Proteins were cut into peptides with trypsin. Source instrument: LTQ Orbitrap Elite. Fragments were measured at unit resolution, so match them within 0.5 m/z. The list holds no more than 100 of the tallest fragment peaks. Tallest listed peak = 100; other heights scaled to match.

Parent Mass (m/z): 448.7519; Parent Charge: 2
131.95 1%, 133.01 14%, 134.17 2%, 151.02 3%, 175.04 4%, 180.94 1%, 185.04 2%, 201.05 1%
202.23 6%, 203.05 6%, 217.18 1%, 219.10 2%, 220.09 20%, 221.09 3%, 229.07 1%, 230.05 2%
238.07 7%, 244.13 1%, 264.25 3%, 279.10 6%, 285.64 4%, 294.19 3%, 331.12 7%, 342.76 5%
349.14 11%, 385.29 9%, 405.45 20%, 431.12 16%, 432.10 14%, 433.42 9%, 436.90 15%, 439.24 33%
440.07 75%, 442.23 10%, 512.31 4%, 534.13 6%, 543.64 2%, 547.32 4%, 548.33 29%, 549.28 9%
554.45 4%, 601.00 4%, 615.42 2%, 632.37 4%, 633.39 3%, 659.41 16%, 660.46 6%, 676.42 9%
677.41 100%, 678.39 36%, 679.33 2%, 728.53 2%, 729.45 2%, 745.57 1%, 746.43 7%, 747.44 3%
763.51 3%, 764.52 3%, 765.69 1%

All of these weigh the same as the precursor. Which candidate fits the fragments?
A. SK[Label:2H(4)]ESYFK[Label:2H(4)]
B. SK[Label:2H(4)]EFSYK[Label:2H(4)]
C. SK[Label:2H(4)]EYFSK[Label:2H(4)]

Answer C: SK[Label:2H(4)]EYFSK[Label:2H(4)]. The counts of b and y ions that match are 8 for A, 7 for B and 11 for C.

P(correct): 0.99
Fragment matches: 677.41 y5, 440.07 prec-H2O++, 678.39 y5 13C, 548.33 y4, 405.45 y6++, 220.09 b2, 659.41 b5, 349.14 b3, 549.28 y4 13C, 385.29 y3, 238.07 y2, 746.43 b6, 202.23 b2-H2O, 660.46 b5 13C, 512.31 b4, 747.44 b6 13C